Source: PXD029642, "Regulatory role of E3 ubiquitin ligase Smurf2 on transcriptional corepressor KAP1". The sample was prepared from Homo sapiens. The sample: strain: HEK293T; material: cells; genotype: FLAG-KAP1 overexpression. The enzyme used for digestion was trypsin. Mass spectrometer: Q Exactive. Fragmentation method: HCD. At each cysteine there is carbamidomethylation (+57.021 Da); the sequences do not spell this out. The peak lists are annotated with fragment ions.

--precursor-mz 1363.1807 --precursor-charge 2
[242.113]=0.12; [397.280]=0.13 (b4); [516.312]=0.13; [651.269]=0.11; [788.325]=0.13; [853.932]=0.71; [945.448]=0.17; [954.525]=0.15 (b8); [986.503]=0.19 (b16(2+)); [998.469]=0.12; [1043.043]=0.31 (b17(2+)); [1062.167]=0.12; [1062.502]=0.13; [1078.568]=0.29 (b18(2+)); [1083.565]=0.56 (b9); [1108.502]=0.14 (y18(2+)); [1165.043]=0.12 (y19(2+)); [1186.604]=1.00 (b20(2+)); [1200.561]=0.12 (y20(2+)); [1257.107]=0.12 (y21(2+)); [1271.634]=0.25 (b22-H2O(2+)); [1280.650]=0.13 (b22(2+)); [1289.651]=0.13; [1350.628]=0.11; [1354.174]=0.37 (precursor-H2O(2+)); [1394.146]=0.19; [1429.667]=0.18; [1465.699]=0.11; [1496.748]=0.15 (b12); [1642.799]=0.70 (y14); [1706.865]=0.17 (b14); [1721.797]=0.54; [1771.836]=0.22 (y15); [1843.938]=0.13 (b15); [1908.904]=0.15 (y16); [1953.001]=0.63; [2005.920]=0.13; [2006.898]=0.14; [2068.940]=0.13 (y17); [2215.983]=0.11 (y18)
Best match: VLLALFCHEPCRPLHQLATDSTF [firm]
Calculated mass: 2724.3516 Da; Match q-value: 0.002; Organism: Homo sapiens; Precursor neutral mass: 2724.347 Da; Cleavage: one end was not made by the enzyme; Residues the ladder does not order: V1-L2, P10-R12, P13-L14, T19-D20, S21-T22